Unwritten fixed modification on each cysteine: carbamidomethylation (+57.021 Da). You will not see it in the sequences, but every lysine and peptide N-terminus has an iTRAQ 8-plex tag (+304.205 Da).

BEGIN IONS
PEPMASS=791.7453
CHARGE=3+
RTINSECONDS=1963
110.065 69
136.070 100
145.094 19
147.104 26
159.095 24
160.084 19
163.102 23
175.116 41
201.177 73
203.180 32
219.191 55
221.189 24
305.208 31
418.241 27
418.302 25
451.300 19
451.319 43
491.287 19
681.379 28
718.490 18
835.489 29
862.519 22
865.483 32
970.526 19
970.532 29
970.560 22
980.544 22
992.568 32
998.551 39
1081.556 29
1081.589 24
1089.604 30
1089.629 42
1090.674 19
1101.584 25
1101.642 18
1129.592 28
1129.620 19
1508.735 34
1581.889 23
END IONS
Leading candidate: RGYPGYMYTDLATIYER - 0.90
Explained intensity: 22% | Bonds covered: 6 of 16
What each peak is:
175.116,y1
418.241,b5^2+
835.489,b5
865.483,y7
980.544,b6-H2O
998.551,b6
1081.556,y9
1129.592,b7
1508.735,b10

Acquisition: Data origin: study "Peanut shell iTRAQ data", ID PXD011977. This one is from Arachis hypogaea. Conditions of this sample: run type: fraction series; material: shell; extract: high-pH reversed-phase peptide fraction; itraq channels: mixed treatment conditions. For digestion, trypsin was used. These spectra were measured on TripleTOF 5600.